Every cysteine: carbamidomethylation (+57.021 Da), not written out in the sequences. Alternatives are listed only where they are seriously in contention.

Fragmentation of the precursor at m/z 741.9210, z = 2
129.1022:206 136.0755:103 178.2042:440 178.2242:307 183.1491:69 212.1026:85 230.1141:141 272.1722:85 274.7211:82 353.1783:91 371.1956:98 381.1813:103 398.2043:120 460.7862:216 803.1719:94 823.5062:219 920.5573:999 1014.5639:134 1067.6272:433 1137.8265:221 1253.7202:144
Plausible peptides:
1) QTSVFPPEVILPR	strong, 90%
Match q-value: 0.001
Cleavage: one end was not made by the enzyme
Residues the ladder does not order: Q1-T2, S3-V4, P7-L11, P12-R13
Fragment annotation: 272.17 [y2], 823.51 [y7], 920.56 [y8], 460.79 [y8(2+)], 1067.63 [y9], 1253.72 [y11], 230.11 [b2], 212.10 [b2-H2O], 398.20 [b4-H2O]

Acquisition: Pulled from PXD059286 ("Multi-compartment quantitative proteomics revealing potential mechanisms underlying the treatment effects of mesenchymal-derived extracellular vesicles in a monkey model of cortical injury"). The sample is from Macaca mulatta. Sample conditions: material: depleted plasma; health: cortical injury of primary motor cortex; time: 14 days after injury (before second infusion). The proteins were cleaved with trypsin. Instrument: Orbitrap Fusion Lumos, HCD.